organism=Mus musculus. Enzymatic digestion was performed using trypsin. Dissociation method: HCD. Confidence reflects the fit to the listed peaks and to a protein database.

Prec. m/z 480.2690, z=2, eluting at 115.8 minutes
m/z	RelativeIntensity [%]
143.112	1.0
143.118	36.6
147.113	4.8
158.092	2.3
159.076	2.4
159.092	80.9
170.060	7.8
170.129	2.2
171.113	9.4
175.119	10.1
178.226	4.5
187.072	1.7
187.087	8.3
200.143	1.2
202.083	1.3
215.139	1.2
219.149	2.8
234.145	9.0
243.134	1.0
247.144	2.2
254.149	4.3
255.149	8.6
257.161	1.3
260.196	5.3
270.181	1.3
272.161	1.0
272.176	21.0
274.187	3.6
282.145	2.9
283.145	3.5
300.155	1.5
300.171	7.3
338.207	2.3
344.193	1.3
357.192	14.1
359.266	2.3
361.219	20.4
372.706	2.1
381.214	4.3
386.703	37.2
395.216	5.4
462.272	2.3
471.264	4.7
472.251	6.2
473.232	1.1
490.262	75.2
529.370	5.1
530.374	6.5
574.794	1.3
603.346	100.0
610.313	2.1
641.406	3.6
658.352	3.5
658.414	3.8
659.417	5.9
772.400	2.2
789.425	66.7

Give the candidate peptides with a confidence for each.
GLWLESVR 0.99

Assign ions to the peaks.
175.119: y(1)+, 274.187: y(2)+, 361.219: y(3)+, 490.262: y(4)+, 603.346: y(5)+, 789.425: y(6)+, 395.216: y(6)++, 171.113: b(2)+, 357.192: b(3)+, 158.092: y(1)-NH3+, 257.161: y(2)-NH3+, 344.193: y(3)-NH3+, 472.251: y(4)-H2O+, 473.232: y(4)-NH3+, 772.400: y(6)-NH3+, 386.703: y(6)-NH3++, 143.118: a(2)+, 471.264: precursor-H2O++, 215.139: internal-LE-CO, 243.134: internal-LE, 272.176: internal-LW-CO, 300.171: internal-LW, 159.092: Imm-W

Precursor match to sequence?
The m/z calculates to 480.2691, so the error is -0.2 ppm.

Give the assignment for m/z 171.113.
m/z 171.113, ion b(2)+, the first 2 residues (GL), charge 1+.

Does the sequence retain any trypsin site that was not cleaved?
No missed sites.